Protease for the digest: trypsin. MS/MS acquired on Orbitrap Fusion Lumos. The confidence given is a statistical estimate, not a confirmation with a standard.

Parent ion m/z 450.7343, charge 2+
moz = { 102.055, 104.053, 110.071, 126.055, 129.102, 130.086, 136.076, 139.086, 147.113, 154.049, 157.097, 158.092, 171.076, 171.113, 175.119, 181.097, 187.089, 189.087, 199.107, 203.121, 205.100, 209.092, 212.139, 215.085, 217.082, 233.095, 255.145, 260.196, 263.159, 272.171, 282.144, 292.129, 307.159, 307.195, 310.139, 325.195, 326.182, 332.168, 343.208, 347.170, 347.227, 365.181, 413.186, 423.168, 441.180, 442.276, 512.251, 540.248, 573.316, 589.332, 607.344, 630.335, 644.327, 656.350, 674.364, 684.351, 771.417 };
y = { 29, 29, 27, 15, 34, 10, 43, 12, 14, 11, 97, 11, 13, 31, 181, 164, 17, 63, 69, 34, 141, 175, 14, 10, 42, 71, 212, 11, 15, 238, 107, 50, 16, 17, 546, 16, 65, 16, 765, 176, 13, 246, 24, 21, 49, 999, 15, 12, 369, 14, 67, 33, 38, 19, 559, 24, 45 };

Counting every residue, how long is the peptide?
The peptide is 8 residues long.

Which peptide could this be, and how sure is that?
1. EPTMVAPR 0.99

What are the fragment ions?
102.055 = a1, 104.053 = imm(M), 158.092 = y1-NH3, 171.113 = internal-VA, 175.119 = y1, 199.107 = a2, 205.100 = internal-TM-CO, 209.092 = b2-H2O, 215.085 = internal-TM-H2O, 233.095 = internal-TM, 255.145 = y2-NH3, 272.171 = y2, 310.139 = b3-H2O, 325.195 = y3-H2O, 326.182 = y3-NH3, 343.208 = y3, 441.180 = b4-H2O, 442.276 = y4, 540.248 = b5-H2O, 573.316 = y5, 656.350 = y6-H2O, 674.364 = y6, 771.417 = y7

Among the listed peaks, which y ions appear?
y1, y2, y3, y4, y5, y6 and y7.